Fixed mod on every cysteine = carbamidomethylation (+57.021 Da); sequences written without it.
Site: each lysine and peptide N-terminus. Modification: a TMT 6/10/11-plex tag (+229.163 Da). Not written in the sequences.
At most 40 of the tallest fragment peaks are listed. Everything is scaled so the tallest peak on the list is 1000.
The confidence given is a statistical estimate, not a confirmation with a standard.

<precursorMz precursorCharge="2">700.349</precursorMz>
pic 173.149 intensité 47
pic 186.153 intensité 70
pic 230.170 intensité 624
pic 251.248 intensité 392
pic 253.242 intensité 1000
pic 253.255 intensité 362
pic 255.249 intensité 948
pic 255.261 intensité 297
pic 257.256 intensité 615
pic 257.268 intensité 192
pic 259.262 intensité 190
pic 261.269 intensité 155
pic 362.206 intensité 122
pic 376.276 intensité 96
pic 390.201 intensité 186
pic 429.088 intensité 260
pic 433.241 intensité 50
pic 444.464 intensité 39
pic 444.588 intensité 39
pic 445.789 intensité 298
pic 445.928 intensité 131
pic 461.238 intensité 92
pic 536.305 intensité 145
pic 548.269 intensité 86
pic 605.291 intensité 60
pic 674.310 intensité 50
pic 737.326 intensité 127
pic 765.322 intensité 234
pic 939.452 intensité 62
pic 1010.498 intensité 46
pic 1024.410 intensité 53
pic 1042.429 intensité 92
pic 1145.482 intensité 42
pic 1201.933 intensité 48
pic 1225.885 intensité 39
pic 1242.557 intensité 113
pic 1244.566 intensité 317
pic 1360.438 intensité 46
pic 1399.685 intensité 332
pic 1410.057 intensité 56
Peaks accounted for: [(376.276, "y1 +K"), (536.305, "y2 +C"), (939.452, "y6"), (1010.498, "y7 +A"), (390.201, "b1 +C"), (461.238, "b2 +A"), (548.269, "b3 +S"), (605.291, "b4 +G"), (765.322, "b5 +C"), (1024.410, "b7 +VC"), (362.206, "a1"), (433.241, "a2"), (737.326, "a5"), (1399.685, "parent"), (230.170, "whole tag")]
Likeliest peptide: CASGCVCK, 99%
Modified residues: only the fixed ones; Calculated mass: 1398.6824 Da; Intensity explained: 28%; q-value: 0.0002; Protein: Metallothionein (A0A3Q2FS41); Location: 41-48; Protein's organism: Cyprinodon variegatus; Neutral mass: 1398.683 Da; Order taken from the database: none

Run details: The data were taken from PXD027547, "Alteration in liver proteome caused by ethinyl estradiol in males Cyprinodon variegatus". The sample material stems from Cyprinodon variegatus. The sample: run type: fraction series; material: liver; sex: male; TMT mix: 5 ethinyl estradiol 100 ng/L pools and 5 solvent control (DMSO) pools; time: 7 days exposure. Proteins were proteolysed with trypsin. Which instrument? LTQ Orbitrap Elite.